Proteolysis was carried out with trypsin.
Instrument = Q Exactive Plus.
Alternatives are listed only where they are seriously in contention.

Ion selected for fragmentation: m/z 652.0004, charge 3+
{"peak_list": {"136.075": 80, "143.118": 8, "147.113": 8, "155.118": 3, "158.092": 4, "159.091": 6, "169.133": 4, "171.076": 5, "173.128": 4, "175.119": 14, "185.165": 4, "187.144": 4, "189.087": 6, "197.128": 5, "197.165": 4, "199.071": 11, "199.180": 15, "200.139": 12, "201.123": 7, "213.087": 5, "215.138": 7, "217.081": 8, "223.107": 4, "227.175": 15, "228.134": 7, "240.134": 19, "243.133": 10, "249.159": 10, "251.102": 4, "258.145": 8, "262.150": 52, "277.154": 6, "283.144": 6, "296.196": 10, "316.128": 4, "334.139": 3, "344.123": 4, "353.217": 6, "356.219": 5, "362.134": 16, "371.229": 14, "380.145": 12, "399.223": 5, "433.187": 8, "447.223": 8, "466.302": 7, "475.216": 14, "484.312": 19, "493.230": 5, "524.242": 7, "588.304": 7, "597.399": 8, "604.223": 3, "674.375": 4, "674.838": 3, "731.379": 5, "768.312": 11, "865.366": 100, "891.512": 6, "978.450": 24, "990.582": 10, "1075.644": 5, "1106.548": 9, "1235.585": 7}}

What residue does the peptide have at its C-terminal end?
Arginine (R).

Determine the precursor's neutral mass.
1952.979 Da, i.e. (m/z − 1.00728) × 3.

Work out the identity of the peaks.
y1: 175.119
y2: 262.150
y4: 524.242
y6: 768.312
y7: 865.366
y7^2: 433.187
y8: 978.450
y9: 1106.548
y10: 1235.585
y11^2: 674.838
y12^2: 731.379
b2: 217.081
b3: 380.145
b4: 493.230
y1-NH3: 158.092
b2-H2O: 199.071
b3-H2O: 362.134
b4-H2O: 475.216
b5-H2O: 588.304
a2: 189.087
int. LI-CO: 199.180
int. PD: 213.087
int. LE-CO: 215.138
int. SY-CO: 223.107
int. LI: 227.175
int. EK-H2O: 240.134
int. LE: 243.133
int. YL-CO: 249.159
int. SY: 251.102
int. EK: 258.145
int. YL: 277.154
int. LEK-H2O: 353.217
int. ILE: 356.219
int. LEK: 371.229
int. ILEK: 484.312
int. PDEFD: 604.223
imm Y: 136.075

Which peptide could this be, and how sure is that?
1. ESYLILEKLPDEFDSR (0.99)

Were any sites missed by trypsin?
1, on the C-terminal side of K8.

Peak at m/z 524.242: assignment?
Ion y4 is the peak at m/z 524.242: the last 4 residues (FDSR), charge 1+.